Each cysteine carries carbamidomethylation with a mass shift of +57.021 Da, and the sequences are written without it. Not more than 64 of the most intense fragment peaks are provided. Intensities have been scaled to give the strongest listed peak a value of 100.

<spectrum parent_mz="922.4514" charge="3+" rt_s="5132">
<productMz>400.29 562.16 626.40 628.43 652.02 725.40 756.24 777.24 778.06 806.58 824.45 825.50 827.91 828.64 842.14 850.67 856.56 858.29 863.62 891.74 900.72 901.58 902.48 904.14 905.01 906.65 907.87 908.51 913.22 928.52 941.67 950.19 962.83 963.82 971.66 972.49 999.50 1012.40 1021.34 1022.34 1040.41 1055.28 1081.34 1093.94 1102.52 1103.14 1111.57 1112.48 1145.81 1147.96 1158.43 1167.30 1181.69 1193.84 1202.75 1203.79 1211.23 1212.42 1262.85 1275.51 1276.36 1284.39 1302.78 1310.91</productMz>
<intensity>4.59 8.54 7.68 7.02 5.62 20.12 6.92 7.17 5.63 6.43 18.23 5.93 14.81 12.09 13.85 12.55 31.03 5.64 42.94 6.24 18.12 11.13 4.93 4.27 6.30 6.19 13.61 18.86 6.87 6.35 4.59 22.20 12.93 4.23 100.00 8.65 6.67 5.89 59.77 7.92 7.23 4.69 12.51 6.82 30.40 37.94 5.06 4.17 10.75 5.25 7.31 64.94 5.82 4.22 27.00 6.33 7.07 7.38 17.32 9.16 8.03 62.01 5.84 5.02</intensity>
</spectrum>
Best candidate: VVYAEYVSEATNHPNYEK(carb)PIEAAK
Confidence: 0.50
Other candidates: something unlisted [0.50]
Measured neutral mass: 2764.332 Da
Peak identities:
971.66 y17++
1167.30 y20++
1284.39 y22++
1021.34 y18++
863.62 y15++
856.56 y22+++
1102.52 y19++
1202.75 y21++
725.40 b6
824.45 b7
827.91 y14++
562.16 b5
1040.41 b9
628.43 y6
928.52 y8
825.50 b7 M+1
1302.78 y11
652.02 y11++
1111.57 b10
1112.48 b10 M+1

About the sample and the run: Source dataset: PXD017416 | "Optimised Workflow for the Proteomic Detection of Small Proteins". The origin of the sample is Bacillus subtilis subsp. subtilis str. 168. The sample: strain: 168 trp+; material: cells; extract: Lys-C digest; method: LTQ Orbitrap Elite, CID. Note that fragmentation was by CID. The fragment scans are low resolution (about ±0.5 m/z).